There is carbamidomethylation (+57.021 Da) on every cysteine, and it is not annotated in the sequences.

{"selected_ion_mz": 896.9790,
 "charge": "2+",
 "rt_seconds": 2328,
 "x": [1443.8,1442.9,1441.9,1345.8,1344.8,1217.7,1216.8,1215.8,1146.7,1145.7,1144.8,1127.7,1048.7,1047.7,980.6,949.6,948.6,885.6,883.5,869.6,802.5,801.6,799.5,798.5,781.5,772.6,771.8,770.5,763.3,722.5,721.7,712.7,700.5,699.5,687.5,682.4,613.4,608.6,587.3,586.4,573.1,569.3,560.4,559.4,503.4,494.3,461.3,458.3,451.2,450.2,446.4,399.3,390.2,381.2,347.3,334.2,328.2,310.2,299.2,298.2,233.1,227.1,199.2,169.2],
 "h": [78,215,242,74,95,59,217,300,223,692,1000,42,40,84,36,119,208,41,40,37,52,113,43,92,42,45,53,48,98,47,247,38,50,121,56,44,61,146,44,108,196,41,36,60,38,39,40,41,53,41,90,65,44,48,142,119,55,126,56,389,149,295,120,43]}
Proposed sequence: YSTPEAPVFNQIVSLK
Probability: 0.99
Molecular formula: C83H129N19O25; Calculated monoisotopic mass: 1791.9407 Da; Mass error: +1.5 ppm; Matched intensity: 61%; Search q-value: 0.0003; Precursor neutral mass: 1791.943 Da
Fragment assignments:
347.3  y3
446.4  y4
559.4  y5
687.5  y6
801.6  y7
948.6  y8
1047.7  y9
1144.8  y10
573.1  y10++
1215.8  y11
608.6  y11++
1344.8  y12
1441.9  y13
721.7  y13++
1127.7  y10-NH3
233.1  b2-H2O
334.2  b3-H2O
802.5  y7 isotope
949.6  y8 isotope
1048.7  y9 isotope
1145.7  y10 isotope
1216.8  y11 isotope
1345.8  y12 isotope
1442.9  y13 isotope

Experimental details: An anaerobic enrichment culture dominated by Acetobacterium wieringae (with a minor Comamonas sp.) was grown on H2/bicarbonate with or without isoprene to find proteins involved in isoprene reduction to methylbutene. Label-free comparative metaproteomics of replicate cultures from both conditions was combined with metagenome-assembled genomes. Conditions of this sample: organism: enrichment culture (Acetobacterium wieringae and Comamonas sp.); material: cells; medium: H2/bicarbonate minimal medium; treatment: isoprene; time: 10 days. Protease used: trypsin. Mass spectrometer Orbitrap Fusion Lumos, fragmentation HCD. Fragments were measured at unit resolution, so match them within 0.5 m/z.